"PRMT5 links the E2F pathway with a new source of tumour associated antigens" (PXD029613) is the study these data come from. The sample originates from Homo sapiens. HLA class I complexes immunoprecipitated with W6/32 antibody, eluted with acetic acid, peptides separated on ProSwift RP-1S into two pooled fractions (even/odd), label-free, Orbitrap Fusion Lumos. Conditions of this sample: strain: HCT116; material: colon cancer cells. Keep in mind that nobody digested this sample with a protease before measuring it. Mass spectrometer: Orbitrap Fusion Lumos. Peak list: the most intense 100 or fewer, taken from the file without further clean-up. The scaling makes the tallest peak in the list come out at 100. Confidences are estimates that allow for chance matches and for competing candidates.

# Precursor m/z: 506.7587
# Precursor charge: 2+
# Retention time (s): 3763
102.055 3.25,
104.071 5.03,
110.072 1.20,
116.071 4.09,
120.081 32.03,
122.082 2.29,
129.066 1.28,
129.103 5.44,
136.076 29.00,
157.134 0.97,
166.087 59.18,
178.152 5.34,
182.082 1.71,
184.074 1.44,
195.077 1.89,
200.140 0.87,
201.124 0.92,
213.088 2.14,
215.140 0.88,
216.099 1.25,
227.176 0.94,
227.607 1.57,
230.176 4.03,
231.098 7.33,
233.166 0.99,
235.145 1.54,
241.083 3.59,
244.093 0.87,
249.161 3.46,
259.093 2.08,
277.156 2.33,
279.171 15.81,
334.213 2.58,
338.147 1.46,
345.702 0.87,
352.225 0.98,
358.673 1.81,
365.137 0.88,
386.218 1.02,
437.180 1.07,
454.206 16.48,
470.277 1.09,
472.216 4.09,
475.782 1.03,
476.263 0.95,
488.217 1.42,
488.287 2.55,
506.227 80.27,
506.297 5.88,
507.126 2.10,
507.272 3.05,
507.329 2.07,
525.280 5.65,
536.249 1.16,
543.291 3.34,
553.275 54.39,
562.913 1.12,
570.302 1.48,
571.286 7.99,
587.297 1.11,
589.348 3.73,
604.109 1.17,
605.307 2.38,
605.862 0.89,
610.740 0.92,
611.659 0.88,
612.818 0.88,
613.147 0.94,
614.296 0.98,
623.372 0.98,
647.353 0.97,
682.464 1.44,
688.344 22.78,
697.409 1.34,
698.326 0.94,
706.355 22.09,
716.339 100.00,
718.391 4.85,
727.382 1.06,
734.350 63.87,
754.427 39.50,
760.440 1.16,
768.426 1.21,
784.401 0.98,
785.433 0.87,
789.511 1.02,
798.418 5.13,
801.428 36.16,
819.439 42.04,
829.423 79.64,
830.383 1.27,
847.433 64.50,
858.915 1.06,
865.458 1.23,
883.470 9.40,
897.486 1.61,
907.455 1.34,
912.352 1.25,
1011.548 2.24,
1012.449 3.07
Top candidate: EEGRVYLF (very high)
PTMs: none; Formula: C47H69N11O14; Calculated monoisotopic mass: 1011.5025 Da; Matched intensity: 71%; Bonds covered: 7 of 7; Organism: Homo sapiens; Observed mass: 1011.503 Da
Identified fragments:
102.055: a1
120.081: imm F
136.076: imm Y
166.087: y1
227.607: b4-H2O²⁺
231.098: a2
241.083: b2-H2O
249.161: internal-YL-CO
259.093: b2
277.156: internal-YL
279.171: y2
358.673: b6-H2O²⁺
454.206: b4-H2O
472.216: b4
476.263: internal-GRVY
543.291: a5
553.275: b5-H2O
571.286: b5
697.409: y5
706.355: a6
716.339: b6-H2O
734.350: b6
754.427: y6
819.439: a7
829.423: b7-H2O
847.433: b7
865.458: y7-H2O
883.470: y7